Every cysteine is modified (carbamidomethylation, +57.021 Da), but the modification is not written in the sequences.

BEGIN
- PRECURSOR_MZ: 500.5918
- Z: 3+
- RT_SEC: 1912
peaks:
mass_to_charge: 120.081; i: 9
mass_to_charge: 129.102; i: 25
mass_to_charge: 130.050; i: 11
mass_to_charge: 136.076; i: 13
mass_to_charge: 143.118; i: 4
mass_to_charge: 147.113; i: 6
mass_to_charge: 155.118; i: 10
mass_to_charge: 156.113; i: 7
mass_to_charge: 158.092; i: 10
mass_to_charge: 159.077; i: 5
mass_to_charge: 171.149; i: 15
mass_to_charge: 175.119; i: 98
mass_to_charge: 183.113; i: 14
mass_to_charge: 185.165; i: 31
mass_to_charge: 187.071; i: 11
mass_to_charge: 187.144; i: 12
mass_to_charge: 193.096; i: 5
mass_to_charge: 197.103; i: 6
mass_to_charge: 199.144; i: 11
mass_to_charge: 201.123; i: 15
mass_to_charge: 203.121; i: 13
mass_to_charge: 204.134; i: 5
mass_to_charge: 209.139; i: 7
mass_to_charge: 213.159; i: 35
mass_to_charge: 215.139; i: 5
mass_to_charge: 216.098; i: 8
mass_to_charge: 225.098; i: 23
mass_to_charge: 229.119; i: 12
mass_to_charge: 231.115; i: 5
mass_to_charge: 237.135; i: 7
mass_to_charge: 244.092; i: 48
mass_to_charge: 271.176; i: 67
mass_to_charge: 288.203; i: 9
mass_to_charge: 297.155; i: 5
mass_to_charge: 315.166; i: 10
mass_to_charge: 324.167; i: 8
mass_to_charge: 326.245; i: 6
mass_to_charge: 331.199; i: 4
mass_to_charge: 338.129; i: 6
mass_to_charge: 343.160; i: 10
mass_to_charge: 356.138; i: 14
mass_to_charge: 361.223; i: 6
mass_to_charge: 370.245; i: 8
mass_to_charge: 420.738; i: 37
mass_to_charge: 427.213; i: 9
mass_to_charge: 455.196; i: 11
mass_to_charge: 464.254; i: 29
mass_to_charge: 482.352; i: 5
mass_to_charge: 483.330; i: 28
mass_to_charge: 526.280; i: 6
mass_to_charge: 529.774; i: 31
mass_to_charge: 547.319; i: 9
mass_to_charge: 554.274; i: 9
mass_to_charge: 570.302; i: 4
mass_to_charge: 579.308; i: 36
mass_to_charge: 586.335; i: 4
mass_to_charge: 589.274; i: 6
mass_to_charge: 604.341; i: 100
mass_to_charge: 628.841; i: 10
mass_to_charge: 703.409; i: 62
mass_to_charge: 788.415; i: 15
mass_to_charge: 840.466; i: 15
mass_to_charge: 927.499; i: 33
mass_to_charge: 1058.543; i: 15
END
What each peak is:
mz,ion
175.119,y1
361.223,y3
547.319,y5
604.341,y6
703.409,y7
840.466,y8
420.738,y8++
927.499,y9
464.254,y9++
1058.543,y10
529.774,y10++
579.308,y11++
628.841,y12++
244.092,b3
343.160,b4
158.092,y1-NH3
586.335,y6-H2O
570.302,y11-H2O++
216.098,a3
315.166,a4
159.077,int(GE-CO)
171.149,int(VV-CO)
187.071,int(GE)
197.103,int(SH-CO)
199.144,int(VV)
201.123,int(EV-CO)
203.121,int(VM-CO)
209.139,int(HV-CO)
225.098,int(SH)
229.119,int(EV)
231.115,int(VM)
237.135,int(HV)
324.167,int(SHV)
338.129,int(MSH-H2O)
356.138,int(MSH)
Assignment: GGEVVMSHVGSVSVR
Posterior probability: 99%
Alternative assignments: -
Elemental formula: C62H106N20O21S; Theoretical neutral mass: 1498.7562 Da; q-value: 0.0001; Neutral mass: 1498.754 Da; Residues the ladder does not order: G1-E3, S11-V12, S13-V14

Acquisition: Conditions of this sample: organism: Metallosphaera javensis; material: whole cells; treatment: none (host monoculture). Protease for the digest: trypsin. Peptides were fragmented with HCD and the spectra were recorded on Orbitrap Exploris 480.